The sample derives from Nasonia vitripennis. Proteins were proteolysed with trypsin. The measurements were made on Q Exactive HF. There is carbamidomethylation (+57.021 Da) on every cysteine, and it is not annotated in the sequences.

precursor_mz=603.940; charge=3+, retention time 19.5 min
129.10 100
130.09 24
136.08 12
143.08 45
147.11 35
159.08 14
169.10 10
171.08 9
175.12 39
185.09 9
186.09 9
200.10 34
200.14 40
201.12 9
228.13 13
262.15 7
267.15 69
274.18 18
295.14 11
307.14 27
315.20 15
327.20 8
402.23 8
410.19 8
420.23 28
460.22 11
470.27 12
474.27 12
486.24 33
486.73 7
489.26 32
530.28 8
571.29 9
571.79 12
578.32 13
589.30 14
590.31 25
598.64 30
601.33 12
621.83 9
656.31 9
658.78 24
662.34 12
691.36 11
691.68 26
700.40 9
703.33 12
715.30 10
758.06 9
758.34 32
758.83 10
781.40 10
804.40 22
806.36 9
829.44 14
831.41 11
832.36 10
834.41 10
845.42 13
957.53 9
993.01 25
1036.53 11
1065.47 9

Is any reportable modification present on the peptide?
Modifications to report: none.

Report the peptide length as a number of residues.
Residues: 15.

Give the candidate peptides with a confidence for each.
FFAQHNCTTNDAQQK
ID confidence: high, 99%

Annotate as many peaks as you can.
y1-H2O 129.10
y1-NH3 130.09
y1 147.11
a2 267.15
b2 295.14
b5-H2O 2+ 307.14
y4 474.27
y5-H2O 571.29
y5 589.30
y11 2+ 658.78
y6 703.33
y13 2+ 758.34
y7 804.40
b14 2+ 832.36
y9 1065.47

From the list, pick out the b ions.
b2 and b14.

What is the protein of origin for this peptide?
Arf-GAP domain-containing protein (100119166, A0A7M7IPK8), residues 92 to 106.

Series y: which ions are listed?
y1, y4, y5, y6, y7, y9, y11 and y13.

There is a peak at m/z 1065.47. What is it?
mz=1065.47; ion=y9; description=the last 9 residues (CTTNDAQQK), charge 1+